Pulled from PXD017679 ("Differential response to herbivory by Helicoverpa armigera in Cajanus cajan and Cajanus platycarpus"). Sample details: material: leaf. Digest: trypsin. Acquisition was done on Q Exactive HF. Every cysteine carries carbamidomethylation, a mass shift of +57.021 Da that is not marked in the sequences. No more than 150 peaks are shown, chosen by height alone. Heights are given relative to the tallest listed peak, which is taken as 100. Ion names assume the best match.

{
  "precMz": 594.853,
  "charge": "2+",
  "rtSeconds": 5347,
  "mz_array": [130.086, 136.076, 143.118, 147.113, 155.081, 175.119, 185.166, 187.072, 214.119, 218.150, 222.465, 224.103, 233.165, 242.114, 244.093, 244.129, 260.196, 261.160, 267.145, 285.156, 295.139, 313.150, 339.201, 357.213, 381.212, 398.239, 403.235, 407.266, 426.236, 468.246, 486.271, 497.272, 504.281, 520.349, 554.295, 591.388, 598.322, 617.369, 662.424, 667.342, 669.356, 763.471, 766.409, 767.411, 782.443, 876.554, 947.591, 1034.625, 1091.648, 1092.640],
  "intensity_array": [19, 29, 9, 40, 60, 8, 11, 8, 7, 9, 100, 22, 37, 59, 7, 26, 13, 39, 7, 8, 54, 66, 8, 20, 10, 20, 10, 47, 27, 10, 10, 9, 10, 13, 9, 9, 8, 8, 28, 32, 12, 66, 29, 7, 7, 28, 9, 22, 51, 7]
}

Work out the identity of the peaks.
147.113 y1 +K
260.196 y2 +L
407.266 y3 +F
520.349 y4 +L
591.388 y5 +A
662.424 y6 +A
763.471 y7 +T
876.554 y8 +I
947.591 y9 +A
1034.625 y10 +S
1091.648 y11 +G
155.081 b2 +PG
242.114 b3 +S
313.150 b4 +A
426.236 b5 +I
598.322 b7 +TA
669.356 b8 +A
782.443 b9 +L
130.086 y1-17
224.103 b3-18
295.139 b4-18
214.119 a3
285.156 a4
398.239 a5
233.165 internal LF-28
244.129 internal TAA
261.160 internal LF
357.213 internal AITA
403.235 internal AALF

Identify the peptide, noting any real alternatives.
PGSAITAALFLK
Assignment confidence: 0.99

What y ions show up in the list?
y1, y2, y3, y4, y5, y6, y7, y8, y9, y10 and y11.

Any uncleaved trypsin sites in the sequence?
Missed sites: 0.

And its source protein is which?
Leucine aminopeptidase 1 (KK1_031097, A0A151RXM3), residues 522 to 533.